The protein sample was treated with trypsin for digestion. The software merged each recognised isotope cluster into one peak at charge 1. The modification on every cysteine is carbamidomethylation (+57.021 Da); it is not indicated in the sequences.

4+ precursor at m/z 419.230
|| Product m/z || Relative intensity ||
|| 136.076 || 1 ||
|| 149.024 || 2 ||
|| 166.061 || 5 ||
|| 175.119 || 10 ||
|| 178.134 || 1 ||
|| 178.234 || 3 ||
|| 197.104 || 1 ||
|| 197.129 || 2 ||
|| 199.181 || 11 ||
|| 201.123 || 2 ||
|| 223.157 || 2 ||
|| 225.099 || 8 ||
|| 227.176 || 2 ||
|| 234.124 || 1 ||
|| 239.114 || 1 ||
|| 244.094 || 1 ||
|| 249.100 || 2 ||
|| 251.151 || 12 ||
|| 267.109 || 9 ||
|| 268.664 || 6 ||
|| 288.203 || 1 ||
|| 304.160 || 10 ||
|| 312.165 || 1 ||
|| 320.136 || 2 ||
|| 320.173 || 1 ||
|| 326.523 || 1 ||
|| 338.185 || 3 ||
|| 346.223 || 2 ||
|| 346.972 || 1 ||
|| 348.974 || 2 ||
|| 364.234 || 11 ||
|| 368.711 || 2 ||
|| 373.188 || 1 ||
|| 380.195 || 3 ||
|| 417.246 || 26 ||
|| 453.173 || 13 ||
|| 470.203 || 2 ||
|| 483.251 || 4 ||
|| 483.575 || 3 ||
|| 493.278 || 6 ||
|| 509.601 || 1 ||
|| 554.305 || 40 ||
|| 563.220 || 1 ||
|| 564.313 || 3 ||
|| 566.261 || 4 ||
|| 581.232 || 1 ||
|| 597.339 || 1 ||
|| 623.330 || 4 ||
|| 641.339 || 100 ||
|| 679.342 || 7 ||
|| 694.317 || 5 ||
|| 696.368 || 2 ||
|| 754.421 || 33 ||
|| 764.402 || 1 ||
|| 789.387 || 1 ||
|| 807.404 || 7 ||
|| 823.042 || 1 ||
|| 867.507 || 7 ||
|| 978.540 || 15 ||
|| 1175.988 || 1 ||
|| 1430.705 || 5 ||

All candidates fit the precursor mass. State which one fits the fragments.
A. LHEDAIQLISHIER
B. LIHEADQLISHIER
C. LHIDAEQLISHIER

B = LIHEADQLISHIER.

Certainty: 0.99
Explained peaks:
y1	175.119
y2	304.160
y3	417.246
y4	554.305
y5	641.339
y6	754.421
y7	867.507
y12+++	483.251
b2	227.176
b3	364.234
b4	493.278
b5	564.313
b6	679.342
b7	807.404
y5-H2O	623.330
y5-H2O++	312.165
y6-H2O++	368.711
y8-NH3	978.540
y12-NH3	1430.705
b3-H2O	346.223
b7-H2O	789.387
a2	199.181
internal SH-CO	197.104
internal IS	201.123
internal IH-CO	223.157
internal SH	225.099
internal HE-CO	239.114
internal DQ	244.094
internal HE-H2O	249.100
internal IH	251.151
internal HE	267.109
internal ISH-H2O	320.173
internal ISH	338.185
internal IHE	380.195
internal HEAD	453.173